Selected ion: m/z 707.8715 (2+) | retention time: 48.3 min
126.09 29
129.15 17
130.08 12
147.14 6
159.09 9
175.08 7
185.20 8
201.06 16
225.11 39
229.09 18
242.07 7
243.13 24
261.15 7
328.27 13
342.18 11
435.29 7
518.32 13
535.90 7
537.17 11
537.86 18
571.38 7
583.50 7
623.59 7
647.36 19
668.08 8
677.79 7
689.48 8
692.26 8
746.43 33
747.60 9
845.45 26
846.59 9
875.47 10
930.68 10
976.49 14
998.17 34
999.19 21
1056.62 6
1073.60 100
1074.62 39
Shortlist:
1) [Acetyl]-SLVPMVVEQTNR (99%)
PTMs: acetylation on the N-terminus
Precursor mass error: -0.1 ppm
Cleavages seen: 9 of 11
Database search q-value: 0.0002
Fragment annotation: [(175.08, "y1 +R"), (518.32, "y4 +QTN"), (647.36, "y5 +E"), (746.43, "y6 +V"), (845.45, "y7 +V"), (976.49, "y8 +M"), (1073.60, "y9 +P"), (537.17, "y9^2"), (130.08, "b1 +[Acetyl]-S"), (243.13, "b2 +L"), (342.18, "b3 +V"), (1056.62, "y9-NH3"), (225.11, "b2-H2O"), (747.60, "y6+i"), (846.59, "y7+i"), (1074.62, "y9+i")]

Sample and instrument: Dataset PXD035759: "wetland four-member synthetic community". Sample conditions: organism: Ruminiclostridium cellulolyticum + Desulfovibrio vulgaris + Methanospirillum hungatei + Methanosaeta concilii; strain: H10 + Hildenborough + JF-1 + GP6; material: cells (quad-culture cell pellet); medium: modified VM medium with 10 g/L cellulose. Proteolytic enzyme: trypsin. Run on LTQ Orbitrap Elite, fragmented with HCD. MS2 resolution: low (0.5 m/z tolerance).